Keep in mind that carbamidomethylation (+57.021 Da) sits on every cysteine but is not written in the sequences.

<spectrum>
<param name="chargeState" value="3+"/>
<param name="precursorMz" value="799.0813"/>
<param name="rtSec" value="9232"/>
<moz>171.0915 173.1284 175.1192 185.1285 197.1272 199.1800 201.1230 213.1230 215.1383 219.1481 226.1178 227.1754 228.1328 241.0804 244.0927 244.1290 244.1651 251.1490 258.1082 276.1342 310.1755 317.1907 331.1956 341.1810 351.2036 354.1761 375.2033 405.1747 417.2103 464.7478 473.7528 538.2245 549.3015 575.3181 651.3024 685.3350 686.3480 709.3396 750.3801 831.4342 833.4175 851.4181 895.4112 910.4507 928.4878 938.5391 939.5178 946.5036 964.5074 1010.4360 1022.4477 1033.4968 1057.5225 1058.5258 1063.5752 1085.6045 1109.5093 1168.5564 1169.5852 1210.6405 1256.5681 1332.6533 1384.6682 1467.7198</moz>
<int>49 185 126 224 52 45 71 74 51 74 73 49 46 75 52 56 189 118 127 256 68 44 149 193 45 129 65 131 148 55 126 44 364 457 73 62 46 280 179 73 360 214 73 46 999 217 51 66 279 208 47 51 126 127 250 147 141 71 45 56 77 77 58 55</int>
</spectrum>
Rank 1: HIGN[+0.9840]DIVTIVFQEPGAQPFSPK [95%]
Formula: C110H167N27O33 | Cleavages seen: 14 of 21 | Protein match: Signal-induced proliferation-associated 1-like protein 1 (Sipa1l1, Q8C0T5) | Position in protein: 705-726 | Order taken from the database: H1-I2, G3-D5, G15-Q17, P18-F19, P21-K22
Ions assigned: y2 244.1651, y3 331.1956, y5 575.3181, y8 831.4342, y9 928.4878, y9^2 464.7478, y10 1057.5225, y12 1332.6533, b2 251.1490, b5 538.2245, b6 651.3024, b7 750.3801, b8 851.4181, b9 964.5074, b10 1063.5752, b11 1210.6405, y6-NH3 686.3480, y11-NH3 1168.5564, b8-H2O 833.4175, b8-H2O^2 417.2103, b9-H2O 946.5036, b9-H2O^2 473.7528, int. VT-CO 173.1284, int. TI-H2O 197.1272, int. VT 201.1230, int. TI 215.1383, int. QP 226.1178, int. QE 258.1082, int. FQ 276.1342, int. PGAQ 354.1761, int. VFQ 375.2033, int. FQE 405.1747, y10 isotope 1058.5258

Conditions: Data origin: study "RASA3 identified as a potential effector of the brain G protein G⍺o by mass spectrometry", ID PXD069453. The biological source of the sample is Mus musculus. Sample conditions: material: whole brain lysate immunoprecipitate; treatment: anti-Gαo IP, GDP; dose: 100 µM nucleotide; extract: gel plug in-gel tryptic digest. The enzyme used for digestion was trypsin. The mass spectrometer used was Q Exactive Plus, with HCD as the fragmentation method.